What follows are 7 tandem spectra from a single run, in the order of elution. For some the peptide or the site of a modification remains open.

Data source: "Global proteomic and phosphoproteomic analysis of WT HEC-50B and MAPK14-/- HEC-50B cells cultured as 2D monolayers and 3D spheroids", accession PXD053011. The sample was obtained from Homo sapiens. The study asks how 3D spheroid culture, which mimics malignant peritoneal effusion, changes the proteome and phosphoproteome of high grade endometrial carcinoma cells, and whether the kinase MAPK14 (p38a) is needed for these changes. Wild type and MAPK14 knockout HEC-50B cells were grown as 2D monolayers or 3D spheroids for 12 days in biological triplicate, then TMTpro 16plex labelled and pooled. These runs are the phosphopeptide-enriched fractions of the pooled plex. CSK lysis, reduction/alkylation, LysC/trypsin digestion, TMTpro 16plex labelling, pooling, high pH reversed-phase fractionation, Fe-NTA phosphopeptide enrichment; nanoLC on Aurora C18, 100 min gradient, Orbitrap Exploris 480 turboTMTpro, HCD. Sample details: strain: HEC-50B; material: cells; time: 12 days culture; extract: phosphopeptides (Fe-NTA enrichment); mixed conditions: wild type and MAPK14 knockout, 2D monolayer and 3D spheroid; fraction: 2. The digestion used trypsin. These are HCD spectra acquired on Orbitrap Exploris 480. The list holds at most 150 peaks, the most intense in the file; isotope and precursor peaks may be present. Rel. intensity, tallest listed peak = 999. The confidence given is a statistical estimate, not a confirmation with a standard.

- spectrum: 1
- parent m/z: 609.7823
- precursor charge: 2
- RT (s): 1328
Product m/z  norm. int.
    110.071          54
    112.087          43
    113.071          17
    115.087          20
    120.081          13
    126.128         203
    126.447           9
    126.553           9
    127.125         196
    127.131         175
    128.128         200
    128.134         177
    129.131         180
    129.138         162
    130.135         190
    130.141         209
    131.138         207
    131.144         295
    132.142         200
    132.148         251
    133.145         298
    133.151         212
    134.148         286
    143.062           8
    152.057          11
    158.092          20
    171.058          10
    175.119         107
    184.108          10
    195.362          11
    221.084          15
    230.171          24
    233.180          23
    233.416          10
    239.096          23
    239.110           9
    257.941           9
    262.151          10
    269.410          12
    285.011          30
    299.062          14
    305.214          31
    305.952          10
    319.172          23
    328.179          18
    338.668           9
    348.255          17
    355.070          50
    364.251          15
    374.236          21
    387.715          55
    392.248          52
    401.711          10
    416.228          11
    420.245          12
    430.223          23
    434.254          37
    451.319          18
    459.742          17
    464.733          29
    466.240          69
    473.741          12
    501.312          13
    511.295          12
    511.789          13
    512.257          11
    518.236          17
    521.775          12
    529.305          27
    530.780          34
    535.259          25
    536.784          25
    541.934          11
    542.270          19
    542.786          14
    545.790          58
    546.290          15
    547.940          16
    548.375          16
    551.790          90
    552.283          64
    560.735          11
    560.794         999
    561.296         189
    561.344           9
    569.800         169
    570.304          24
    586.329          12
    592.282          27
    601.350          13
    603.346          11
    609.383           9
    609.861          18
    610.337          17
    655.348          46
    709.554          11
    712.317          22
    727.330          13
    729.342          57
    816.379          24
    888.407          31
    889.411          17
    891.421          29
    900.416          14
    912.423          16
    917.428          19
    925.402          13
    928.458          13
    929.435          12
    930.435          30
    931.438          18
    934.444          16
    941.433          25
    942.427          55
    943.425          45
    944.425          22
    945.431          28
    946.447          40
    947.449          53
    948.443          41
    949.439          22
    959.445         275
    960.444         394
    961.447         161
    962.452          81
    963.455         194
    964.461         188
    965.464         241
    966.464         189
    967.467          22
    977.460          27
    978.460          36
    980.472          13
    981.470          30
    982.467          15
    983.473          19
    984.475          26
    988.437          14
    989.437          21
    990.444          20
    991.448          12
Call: (+304.21)-SHGS(+79.97)FGSR (confidence 99%)
Explained peaks: 560.794: precursor-98^2+, 133.145: reporter, 131.144: reporter, 134.148: reporter, 132.148: reporter, 133.151: reporter, 130.141: reporter, 131.138: reporter, 126.128: reporter, 132.142: reporter, 128.128: reporter, 127.125: reporter, 130.135: reporter, 561.296: precursor-98^2+ 13C, 129.131: reporter, 128.134: reporter, 127.131: reporter, 129.138: reporter, 175.119: y1, 466.240: y4, 729.342: y7-98, 110.071: imm. H, 392.248: b1, 655.348: b4-98, 112.087: imm. R-17, 305.214: intact tag, 592.282: y6-98, 529.305: b2, 535.259: y5-98, 319.172: y3, 430.223: b6-98^2+, 158.092: y1-17, 328.179: b4-98^2+, 364.251: a1, 501.312: a2, 120.081: imm. F, 473.741: b7-98^2+, 511.295: b2-18, 586.329: b3, 401.711: b5-98^2+, 262.151: y2

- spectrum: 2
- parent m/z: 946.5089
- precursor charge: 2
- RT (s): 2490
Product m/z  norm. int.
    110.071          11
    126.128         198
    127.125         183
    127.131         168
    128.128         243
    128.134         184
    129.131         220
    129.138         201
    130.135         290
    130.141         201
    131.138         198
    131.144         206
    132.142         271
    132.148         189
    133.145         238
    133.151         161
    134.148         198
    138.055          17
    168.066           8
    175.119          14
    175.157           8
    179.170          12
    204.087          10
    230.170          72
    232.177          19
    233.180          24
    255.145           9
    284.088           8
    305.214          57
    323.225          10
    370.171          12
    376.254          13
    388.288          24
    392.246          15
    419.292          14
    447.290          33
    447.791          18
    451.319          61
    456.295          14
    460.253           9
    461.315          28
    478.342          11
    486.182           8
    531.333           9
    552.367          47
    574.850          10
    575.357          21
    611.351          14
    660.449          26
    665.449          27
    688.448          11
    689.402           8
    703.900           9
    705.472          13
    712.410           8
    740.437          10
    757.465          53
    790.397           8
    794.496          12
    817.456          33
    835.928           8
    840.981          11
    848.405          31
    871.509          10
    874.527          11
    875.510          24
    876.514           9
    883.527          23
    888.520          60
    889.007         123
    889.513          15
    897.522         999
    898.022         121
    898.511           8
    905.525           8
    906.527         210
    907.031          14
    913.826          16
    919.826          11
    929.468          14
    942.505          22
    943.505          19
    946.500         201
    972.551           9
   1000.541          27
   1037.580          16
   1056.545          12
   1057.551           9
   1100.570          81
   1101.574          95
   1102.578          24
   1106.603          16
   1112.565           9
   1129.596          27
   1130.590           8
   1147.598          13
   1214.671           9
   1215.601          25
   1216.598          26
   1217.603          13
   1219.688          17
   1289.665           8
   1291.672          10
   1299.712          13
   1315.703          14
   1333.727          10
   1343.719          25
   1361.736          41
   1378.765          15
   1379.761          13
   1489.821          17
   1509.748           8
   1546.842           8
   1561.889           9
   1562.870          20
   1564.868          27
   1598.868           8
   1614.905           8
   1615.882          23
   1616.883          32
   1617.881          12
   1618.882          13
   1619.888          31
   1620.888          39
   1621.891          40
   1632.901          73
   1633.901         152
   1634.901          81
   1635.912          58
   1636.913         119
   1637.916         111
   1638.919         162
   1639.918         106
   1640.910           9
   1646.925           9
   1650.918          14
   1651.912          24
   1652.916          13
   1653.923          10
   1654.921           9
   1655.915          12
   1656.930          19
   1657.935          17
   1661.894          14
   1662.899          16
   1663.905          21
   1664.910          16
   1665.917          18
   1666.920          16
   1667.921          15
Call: (+304.21)-RNLS(+79.97)NEELTK(+304.21) (confidence 95%)
Explained peaks: 897.522: precursor-98^2+, 130.135: reporter, 132.142: reporter, 128.128: reporter, 133.145: reporter, 129.131: reporter, 131.144: reporter, 130.141: reporter, 129.138: reporter, 126.128: reporter, 131.138: reporter, 134.148: reporter, 132.148: reporter, 128.134: reporter, 127.125: reporter, 127.131: reporter, 133.151: reporter, 898.022: precursor-98^2+ 13C, 451.319: y1, 305.214: intact tag, 757.465: b4-98, 552.367: y2, 461.315: b1, 1000.541: b6-98, 665.449: y3, 1129.596: b7-98, 660.449: a3, 1343.719: b9-98, 575.357: b2, 1219.688: y8-98, 1037.580: y6, 1106.603: y7-98, 794.496: y4, 688.448: b3, 1333.727: y9-98, 871.509: b5-98, 905.525: y5-18, 1130.590: b7-98 13C

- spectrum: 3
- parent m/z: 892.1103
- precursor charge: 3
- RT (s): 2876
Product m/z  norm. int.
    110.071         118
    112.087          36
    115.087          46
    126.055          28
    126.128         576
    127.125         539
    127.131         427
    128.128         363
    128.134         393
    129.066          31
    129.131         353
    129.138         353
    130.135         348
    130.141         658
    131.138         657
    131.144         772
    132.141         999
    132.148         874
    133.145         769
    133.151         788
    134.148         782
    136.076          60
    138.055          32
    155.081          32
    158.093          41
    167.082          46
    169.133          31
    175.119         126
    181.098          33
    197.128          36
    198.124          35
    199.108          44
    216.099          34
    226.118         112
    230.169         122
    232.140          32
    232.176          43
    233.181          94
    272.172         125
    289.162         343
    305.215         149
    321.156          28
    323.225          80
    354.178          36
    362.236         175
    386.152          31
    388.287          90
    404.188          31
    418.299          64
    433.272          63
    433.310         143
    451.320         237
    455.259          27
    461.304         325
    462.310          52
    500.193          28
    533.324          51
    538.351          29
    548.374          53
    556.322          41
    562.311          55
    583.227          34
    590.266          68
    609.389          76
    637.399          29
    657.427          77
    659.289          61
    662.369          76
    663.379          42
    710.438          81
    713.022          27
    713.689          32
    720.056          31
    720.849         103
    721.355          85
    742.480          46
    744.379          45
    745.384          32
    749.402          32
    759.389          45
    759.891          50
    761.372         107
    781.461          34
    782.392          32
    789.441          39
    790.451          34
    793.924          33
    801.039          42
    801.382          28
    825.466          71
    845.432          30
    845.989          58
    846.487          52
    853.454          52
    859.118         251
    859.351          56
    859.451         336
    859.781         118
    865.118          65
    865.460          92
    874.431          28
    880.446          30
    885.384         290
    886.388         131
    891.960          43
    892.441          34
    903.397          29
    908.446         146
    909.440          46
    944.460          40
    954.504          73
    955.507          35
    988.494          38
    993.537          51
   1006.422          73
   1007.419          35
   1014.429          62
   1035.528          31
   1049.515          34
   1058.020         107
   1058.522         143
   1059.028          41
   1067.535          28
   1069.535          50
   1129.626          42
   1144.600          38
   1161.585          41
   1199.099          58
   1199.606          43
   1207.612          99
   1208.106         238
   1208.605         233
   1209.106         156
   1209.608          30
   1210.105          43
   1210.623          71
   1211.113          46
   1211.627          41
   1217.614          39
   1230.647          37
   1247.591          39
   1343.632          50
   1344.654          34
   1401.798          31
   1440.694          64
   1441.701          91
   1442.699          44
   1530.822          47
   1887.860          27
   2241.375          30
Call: (+304.21)-GVPVSGQEAK(+304.21)EPES(+79.97)WDGGR as its M+1 isotope (confidence 99%)
Explained peaks: 132.141: reporter, 132.148: reporter, 133.151: reporter, 134.148: reporter, 131.144: reporter, 133.145: reporter, 130.141: reporter, 131.138: reporter, 126.128: reporter, 127.125: reporter, 127.131: reporter, 128.134: reporter, 128.128: reporter, 129.138: reporter, 129.131: reporter, 130.135: reporter, 289.162: y3, 859.451: precursor-98^3+ 13C, 461.304: b2, 885.384: y8-98, 859.118: precursor-98^3+, 362.236: b1, 305.215: intact tag, 1058.522: y17-98^2+ 13C, 433.310: a2, 886.388: y8-98 13C, 175.119: y1, 859.781: precursor-98^3+ 13C2, 1058.020: y17-98^2+, 657.427: b4, 590.266: y5, 1014.429: y9-98, 659.289: y6-98, 845.989: b11^2+, 462.310: b2 13C, 846.487: b11^2+ 13C, 993.537: b14-98^2+, 759.891: y11-98^2+ 13C, 759.389: y11-98^2+, 1129.626: b9, 158.093: y1-17, 1059.028: y17-98^2+ 13C2, 112.087: imm. R-17, 781.461: b10^2+, 232.140: y2, 404.188: y4

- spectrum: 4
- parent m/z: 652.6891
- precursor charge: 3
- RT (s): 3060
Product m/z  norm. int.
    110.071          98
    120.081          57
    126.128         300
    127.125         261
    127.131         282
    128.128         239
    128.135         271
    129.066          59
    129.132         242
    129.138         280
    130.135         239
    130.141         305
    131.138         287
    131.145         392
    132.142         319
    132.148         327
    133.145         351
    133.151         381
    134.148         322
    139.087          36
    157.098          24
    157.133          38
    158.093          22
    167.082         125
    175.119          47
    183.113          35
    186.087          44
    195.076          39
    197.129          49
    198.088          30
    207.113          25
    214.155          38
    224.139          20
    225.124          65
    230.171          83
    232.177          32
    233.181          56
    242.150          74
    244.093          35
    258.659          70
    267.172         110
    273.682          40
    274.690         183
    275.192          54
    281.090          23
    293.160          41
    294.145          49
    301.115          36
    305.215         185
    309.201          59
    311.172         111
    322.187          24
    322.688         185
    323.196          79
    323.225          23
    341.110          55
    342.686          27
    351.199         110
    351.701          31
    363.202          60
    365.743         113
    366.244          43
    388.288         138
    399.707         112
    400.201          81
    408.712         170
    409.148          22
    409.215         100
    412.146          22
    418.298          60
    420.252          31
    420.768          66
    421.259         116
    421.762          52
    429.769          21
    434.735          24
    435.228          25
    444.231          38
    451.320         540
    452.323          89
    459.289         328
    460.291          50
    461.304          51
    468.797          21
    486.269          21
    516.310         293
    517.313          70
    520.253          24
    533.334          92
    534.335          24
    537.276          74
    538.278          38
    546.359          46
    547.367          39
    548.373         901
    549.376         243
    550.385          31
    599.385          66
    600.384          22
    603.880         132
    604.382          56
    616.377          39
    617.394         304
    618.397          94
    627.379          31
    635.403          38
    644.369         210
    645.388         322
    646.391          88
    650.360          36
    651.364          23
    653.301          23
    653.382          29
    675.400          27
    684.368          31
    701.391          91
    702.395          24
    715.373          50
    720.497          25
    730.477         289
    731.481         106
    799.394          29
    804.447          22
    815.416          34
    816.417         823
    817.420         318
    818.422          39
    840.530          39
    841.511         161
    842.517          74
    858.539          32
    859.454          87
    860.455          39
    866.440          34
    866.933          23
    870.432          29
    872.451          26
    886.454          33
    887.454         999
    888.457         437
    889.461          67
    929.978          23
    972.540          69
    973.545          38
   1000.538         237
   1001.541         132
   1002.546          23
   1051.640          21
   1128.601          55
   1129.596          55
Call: (+304.21)-PGGQGDAIQLS(+79.97)PK(+304.21) (confidence 99%)
Explained peaks: 887.454: b7, 548.373: y2, 816.417: b6, 451.320: y1, 888.457: b7 13C, 131.145: reporter, 133.151: reporter, 133.145: reporter, 459.289: b2, 132.148: reporter, 134.148: reporter, 132.142: reporter, 817.420: b6 13C, 130.141: reporter, 617.394: y3-98, 126.128: reporter, 516.310: b3, 730.477: y4-98, 131.138: reporter, 127.131: reporter, 129.138: reporter, 128.135: reporter, 127.125: reporter, 549.376: y2 13C, 129.132: reporter, 128.128: reporter, 130.135: reporter, 1000.538: b8, 644.369: b4, 305.215: intact tag, 274.690: y2^2+, 1001.541: b8 13C, 365.743: y4-98^2+, 731.481: y4-98 13C, 618.397: y3-98 13C, 701.391: b5, 452.323: y1 13C, 859.454: a7, 242.150: int(IQ), 517.313: b3 13C, 972.540: a8, 889.461: b7 13C2, 309.201: y3-98^2+, 1128.601: b9, 1129.596: b9 13C, 275.192: y2^2+ 13C, 460.291: b2 13C, 715.373: y3, 186.087: int(GQ), 366.244: y4-98^2+ 13C, 860.455: a7 13C, 818.422: b6 13C2, 616.377: a4, 973.545: a8 13C, 214.155: int(IQ-28), 301.115: int(QGD), 244.093: int(GDA), 858.539: y5-98, 684.368: b5-17, 870.432: b7-17, 799.394: b6-17, 702.395: b5 13C, 1002.546: b8 13C2, 281.090: int(LS(+79.97)), 409.148: int(QLS(+79.97)), 158.093: int(GQ-28), 429.769: y5-98^2+

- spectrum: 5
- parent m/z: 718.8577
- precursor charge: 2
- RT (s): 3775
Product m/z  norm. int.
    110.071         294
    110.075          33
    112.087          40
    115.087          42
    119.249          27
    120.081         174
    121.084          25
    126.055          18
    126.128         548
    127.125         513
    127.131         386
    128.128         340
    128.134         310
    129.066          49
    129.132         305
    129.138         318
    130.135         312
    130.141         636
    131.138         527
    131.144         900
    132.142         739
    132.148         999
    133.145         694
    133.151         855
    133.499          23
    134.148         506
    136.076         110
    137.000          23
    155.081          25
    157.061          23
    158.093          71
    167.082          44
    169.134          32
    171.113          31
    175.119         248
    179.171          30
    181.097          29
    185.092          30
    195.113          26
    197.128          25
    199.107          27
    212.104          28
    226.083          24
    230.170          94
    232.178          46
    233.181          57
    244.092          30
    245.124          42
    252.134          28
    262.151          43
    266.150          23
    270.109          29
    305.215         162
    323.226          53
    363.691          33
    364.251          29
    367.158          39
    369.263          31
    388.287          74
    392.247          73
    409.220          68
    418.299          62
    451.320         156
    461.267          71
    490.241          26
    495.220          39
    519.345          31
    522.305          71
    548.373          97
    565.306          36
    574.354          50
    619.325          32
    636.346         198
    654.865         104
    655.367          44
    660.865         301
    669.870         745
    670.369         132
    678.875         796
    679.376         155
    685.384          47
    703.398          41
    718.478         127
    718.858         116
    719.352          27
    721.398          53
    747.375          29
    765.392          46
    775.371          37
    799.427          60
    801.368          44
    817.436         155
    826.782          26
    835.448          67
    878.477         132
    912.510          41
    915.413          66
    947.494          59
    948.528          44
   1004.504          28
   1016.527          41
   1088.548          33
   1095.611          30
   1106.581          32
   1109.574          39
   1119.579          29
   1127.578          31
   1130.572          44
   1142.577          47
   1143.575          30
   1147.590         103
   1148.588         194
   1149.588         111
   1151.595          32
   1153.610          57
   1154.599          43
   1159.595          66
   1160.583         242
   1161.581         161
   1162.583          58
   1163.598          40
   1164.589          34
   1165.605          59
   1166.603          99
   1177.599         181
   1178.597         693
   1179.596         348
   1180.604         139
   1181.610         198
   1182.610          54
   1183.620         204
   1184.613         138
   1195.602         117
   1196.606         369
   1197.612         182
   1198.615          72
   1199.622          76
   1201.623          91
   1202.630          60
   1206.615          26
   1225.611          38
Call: (+304.21)-SS(+79.97)LENIFSR (confidence 99%)
Explained peaks: 132.148: reporter, 131.144: reporter, 133.151: reporter, 669.870: precursor-98^2+, 132.142: reporter, 133.145: reporter, 130.141: reporter, 126.128: reporter, 131.138: reporter, 127.125: reporter, 134.148: reporter, 127.131: reporter, 128.128: reporter, 129.138: reporter, 130.135: reporter, 128.134: reporter, 129.132: reporter, 175.119: y1, 636.346: y5, 120.081: imm. F, 305.215: intact tag, 817.436: b5-98, 878.477: y7, 670.369: precursor-98^2+ 13C, 718.858: precursor^2+, 392.247: b1, 158.093: y1-17, 461.267: b2-98, 522.305: y4, 409.220: y3, 915.413: b5, 947.494: y8-98, 574.354: b3-98, 765.392: y6, 801.368: b4, 262.151: y2, 245.124: y2-17, 703.398: b4-98, 112.087: imm. R-17, 619.325: y5-17, 364.251: a1, 747.375: y6-18, 121.084: imm. F 13C

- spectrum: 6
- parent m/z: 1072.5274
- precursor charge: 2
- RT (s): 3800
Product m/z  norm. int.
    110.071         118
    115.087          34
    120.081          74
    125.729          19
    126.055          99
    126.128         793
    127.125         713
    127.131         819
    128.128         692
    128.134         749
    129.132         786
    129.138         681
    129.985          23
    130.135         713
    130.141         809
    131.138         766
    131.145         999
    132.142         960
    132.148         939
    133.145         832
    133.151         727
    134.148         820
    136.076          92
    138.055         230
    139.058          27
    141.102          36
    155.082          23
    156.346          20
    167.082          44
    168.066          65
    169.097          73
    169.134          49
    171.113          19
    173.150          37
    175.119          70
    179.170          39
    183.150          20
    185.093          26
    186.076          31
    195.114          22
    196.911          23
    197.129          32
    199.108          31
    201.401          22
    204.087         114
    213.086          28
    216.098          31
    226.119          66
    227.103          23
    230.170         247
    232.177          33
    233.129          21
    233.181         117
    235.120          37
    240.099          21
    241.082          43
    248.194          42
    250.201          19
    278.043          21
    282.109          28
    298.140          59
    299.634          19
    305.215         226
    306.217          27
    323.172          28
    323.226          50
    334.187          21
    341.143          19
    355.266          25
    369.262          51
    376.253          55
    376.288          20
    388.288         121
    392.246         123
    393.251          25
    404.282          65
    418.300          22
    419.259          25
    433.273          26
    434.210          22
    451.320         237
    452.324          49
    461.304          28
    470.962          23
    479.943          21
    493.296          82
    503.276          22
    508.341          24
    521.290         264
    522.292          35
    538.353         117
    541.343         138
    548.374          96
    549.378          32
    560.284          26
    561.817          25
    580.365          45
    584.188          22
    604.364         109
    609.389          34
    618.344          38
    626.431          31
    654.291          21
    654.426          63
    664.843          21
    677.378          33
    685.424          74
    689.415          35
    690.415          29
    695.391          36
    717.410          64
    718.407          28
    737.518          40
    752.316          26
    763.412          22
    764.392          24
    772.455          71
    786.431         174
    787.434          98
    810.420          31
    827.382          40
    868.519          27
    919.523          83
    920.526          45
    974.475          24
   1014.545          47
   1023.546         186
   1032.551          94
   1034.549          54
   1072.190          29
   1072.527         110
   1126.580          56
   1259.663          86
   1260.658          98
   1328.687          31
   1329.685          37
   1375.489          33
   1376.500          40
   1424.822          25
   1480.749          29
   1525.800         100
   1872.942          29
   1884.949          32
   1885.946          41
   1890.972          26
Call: (+304.21)-SEPVS(+79.97)PQDFSFSK(+304.21) as its M+1 isotope (confidence 60%) / (+304.21)-SEPVS(+79.97)PQ(+0.98)DFSFSK(+304.21) (confidence 30%)
Explained peaks, taking the likeliest candidate: 131.145: reporter, 132.142: reporter, 132.148: reporter, 133.145: reporter, 134.148: reporter, 127.131: reporter, 130.141: reporter, 126.128: reporter, 129.132: reporter, 131.138: reporter, 128.134: reporter, 133.151: reporter, 127.125: reporter, 130.135: reporter, 128.128: reporter, 129.138: reporter, 521.290: b2, 451.320: y1, 305.215: intact tag, 786.431: b5-98, 392.246: b1, 538.353: y2, 1260.658: y8 13C, 787.434: b5-98 13C, 1259.663: y8, 919.523: y5, 493.296: a2, 685.424: y3, 120.081: imm. F, 772.455: y4, 717.410: b4, 1126.580: b8-98, 1034.549: y6, 452.324: y1 13C, 920.526: y5 13C, 618.344: b3, 1329.685: y9-98 13C, 689.415: a4, 522.292: b2 13C, 1328.687: y9-98, 690.415: a4 13C, 718.407: b4 13C, 306.217: intact tag 13C, 393.251: b1 13C, 503.276: b2-18, 664.843: y9-98^2+

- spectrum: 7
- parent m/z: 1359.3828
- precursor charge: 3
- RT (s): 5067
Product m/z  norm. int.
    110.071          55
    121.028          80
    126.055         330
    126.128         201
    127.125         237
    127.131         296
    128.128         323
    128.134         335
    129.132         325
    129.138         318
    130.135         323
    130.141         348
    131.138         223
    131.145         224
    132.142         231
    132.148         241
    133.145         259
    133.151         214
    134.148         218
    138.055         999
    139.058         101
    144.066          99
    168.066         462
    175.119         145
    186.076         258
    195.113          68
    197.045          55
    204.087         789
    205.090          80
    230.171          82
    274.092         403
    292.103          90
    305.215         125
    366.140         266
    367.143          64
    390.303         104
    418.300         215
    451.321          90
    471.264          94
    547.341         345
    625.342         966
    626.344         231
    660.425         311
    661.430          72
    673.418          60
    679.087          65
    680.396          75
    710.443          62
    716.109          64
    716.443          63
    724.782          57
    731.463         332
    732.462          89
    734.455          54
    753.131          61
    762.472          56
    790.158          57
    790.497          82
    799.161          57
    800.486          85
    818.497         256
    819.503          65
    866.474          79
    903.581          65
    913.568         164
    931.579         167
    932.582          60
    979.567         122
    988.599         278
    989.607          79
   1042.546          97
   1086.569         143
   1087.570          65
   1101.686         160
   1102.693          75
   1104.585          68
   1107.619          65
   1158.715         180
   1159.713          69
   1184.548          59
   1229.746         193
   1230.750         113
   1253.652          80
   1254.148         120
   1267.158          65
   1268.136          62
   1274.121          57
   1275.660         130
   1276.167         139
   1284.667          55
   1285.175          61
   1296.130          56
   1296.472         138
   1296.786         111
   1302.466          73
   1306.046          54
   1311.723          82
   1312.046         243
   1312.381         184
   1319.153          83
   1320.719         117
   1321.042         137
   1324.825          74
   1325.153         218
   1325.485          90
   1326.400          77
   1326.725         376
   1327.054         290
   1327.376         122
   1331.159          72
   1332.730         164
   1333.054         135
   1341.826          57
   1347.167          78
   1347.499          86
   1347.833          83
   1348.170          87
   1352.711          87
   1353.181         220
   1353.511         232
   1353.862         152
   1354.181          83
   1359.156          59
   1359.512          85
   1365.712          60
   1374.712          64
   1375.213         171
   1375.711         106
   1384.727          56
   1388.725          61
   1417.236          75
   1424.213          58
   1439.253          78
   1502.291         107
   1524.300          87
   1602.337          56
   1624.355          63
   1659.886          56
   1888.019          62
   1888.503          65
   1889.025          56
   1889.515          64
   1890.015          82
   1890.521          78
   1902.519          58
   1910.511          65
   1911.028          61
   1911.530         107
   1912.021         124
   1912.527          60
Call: (+304.21)-LELASLGLGAPTPPSGLSQGPTSWLRPPPTS(+79.97)PGPQAR as its M+1 isotope (confidence 80%)
Explained peaks: 625.342: y6, 1326.725: precursor-98^3+ 13C, 130.141: reporter, 547.341: b2, 128.134: reporter, 731.463: b4, 129.132: reporter, 128.128: reporter, 130.135: reporter, 129.138: reporter, 660.425: b3, 127.131: reporter, 1327.054: precursor-98^3+ 13C2, 988.599: b7, 133.145: reporter, 818.497: b5, 132.148: reporter, 127.125: reporter, 132.142: reporter, 626.344: y6 13C, 131.145: reporter, 131.138: reporter, 134.148: reporter, 418.300: b1, 133.151: reporter, 126.128: reporter, 1229.746: b10, 1158.715: b9, 1375.213: y27-98^2+ 13C, 931.579: b6, 913.568: b6-18, 1101.686: b8, 175.119: y1, 1086.569: y11-98, 1276.167: y25-98^2+ 13C, 1275.660: y25-98^2+, 305.215: intact tag, 1230.750: b10 13C, 1375.711: y27-98^2+ 13C2, 390.303: a1, 471.264: y4, 732.462: b4 13C, 800.486: b5-18, 790.497: a5, 989.607: b7 13C, 1326.400: precursor-98^3+, 1102.693: b8 13C, 661.430: b3 13C, 1159.713: b9 13C, 1087.570: y11-98 13C, 819.503: b5 13C, 903.581: a6, 1374.712: y27-98^2+, 932.582: b6 13C, 1184.548: y11